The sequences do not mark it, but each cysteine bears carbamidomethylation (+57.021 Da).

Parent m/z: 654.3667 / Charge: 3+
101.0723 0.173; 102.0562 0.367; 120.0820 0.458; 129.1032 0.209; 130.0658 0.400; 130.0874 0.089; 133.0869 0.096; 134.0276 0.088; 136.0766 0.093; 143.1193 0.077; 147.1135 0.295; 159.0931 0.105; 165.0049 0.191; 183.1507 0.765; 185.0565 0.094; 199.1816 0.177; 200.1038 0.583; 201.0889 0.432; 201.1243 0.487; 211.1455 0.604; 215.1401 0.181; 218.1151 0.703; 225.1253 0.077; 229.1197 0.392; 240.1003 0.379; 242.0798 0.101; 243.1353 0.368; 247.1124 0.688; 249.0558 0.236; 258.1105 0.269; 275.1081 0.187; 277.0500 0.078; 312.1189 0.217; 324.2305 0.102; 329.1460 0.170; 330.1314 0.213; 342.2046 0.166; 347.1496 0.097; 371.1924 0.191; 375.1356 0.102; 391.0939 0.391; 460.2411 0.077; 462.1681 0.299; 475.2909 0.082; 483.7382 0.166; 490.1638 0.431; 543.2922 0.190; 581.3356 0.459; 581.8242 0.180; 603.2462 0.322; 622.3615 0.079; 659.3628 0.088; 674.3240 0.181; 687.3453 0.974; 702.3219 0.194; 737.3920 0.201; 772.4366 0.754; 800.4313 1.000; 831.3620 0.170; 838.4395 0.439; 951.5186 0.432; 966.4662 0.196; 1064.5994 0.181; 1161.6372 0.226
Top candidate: RTAVDSGIPLLTN[+0.9840]FQVTK
ID confidence: 0.98
Error: +7.8 ppm
Intensity explained: 33%
Backbone bonds with an ion: 10 of 17
Protein: Carbamoyl-phosphate synthase [ammonia], mitochondrial (CPS1, P31327)
Residues: 1454-1471
Species: Homo sapiens
Residues whose order the peaks leave open: R1-D5, S6-G7, Q15-T17
Ion assignments:
imm Q	101.0723
imm F	120.0820
y(1)-H2O	129.1032
y(1)-NH3	130.0874
y(1)	147.1135
int. IPL	324.2305
y(4)	475.2909
b(5)	543.2922
y(10)++	581.3356
y(5)	622.3615
b(7)	687.3453
y(6)	737.3920
a(8)	772.4366
b(8)	800.4313
y(7)	838.4395
y(8)	951.5186
y(9)	1064.5994

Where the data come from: The material is from Homo sapiens. The sample: method: Q Exactive, LC-MS/MS. The digest was prepared with trypsin. Fragmentation = HCD.